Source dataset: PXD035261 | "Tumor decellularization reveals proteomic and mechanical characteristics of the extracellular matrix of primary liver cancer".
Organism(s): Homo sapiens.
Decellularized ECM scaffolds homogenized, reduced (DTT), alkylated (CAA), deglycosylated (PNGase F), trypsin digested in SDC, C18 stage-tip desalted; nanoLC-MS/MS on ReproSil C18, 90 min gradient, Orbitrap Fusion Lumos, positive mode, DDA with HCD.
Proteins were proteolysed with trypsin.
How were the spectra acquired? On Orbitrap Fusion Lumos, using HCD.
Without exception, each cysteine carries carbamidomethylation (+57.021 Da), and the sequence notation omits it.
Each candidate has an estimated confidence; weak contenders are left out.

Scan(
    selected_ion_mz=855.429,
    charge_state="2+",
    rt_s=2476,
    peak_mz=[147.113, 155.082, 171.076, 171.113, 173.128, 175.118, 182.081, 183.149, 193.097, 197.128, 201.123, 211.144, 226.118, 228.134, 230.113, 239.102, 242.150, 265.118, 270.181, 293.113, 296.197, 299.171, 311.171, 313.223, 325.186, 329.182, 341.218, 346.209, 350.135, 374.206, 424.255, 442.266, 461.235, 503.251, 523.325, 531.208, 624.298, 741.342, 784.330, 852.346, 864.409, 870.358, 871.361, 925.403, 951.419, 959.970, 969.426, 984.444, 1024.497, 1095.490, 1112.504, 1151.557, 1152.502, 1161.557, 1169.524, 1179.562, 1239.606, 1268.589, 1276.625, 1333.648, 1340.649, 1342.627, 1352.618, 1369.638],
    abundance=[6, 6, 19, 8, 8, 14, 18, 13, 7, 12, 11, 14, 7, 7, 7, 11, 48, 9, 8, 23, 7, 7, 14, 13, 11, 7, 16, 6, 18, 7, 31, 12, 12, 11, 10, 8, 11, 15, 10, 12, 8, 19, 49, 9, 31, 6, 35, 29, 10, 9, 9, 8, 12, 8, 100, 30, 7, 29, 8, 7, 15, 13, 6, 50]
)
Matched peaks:
m/z 147.11: y1+ +K
m/z 346.21: y3+ +QA
m/z 461.24: y4+ +D
m/z 624.30: y5+ +Y
m/z 784.33: y6+ +C
m/z 871.36: y7+ +S
m/z 984.44: y8+ +L
m/z 1112.50: y9+ +Q
m/z 1169.52: y10+ +G
m/z 1268.59: y11+ +V
m/z 1369.64: y12+ +T
m/z 242.15: b3+ +GAL
m/z 341.22: b4+ +V
m/z 442.27: b5+ +T
m/z 201.12: y2-NH3+
m/z 329.18: y3-NH3+
m/z 1152.50: y10-NH3+
m/z 1352.62: y12-NH3+
m/z 424.26: b5-H2O+
m/z 523.33: b6-H2O+
m/z 313.22: a4+
m/z 299.17: internal GQL
Candidates:
  GALVTVGQLSCYDQAK: 99%
Modified residues: only the fixed ones; Calculated monoisotopic mass: 1708.8454 Da; Bond coverage: 12 of 15; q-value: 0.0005; Species: Homo sapiens; Neutral mass: 1708.843 Da; Order taken from the database: G1-L3, Q14-A15